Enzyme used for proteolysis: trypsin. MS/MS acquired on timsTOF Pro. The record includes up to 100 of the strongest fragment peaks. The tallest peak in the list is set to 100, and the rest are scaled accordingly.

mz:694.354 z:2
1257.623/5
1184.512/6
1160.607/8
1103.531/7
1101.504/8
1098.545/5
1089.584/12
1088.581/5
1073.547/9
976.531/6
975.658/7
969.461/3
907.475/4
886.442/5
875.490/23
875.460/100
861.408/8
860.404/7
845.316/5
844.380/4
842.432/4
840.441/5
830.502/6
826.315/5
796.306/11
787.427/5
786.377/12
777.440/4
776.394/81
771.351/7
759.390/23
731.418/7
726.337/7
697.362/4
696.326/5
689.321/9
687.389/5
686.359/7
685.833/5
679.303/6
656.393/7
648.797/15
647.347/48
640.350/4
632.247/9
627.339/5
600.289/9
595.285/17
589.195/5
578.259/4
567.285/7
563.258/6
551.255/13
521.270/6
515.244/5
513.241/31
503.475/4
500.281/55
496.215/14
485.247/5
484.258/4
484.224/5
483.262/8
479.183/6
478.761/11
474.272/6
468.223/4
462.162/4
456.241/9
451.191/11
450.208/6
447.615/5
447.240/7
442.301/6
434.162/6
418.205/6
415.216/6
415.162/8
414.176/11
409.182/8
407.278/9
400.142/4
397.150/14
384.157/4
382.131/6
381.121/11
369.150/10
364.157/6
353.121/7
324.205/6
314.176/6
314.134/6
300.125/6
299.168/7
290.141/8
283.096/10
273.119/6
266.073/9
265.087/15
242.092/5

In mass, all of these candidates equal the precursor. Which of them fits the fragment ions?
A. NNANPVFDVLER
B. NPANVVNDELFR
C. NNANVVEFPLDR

C, sequence NNANVVEFPLDR.

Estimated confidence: almost certain, 99%
Identified fragments: 290.141 = y2 | 500.281 = y4 | 647.347 = y5 | 776.394 = y6 | 875.460 = y7 | 1088.581 = y9 | 300.125 = b3 | 414.176 = b4 | 513.241 = b5 | 1098.545 = b10 | 273.119 = y2-NH3 | 483.262 = y4-NH3 | 478.761 = y8-H2O(2+) | 397.150 = b4-NH3 | 496.215 = b5-NH3 | 595.285 = b6-NH3 | 485.247 = a5 | 685.833 = p-NH3(2+)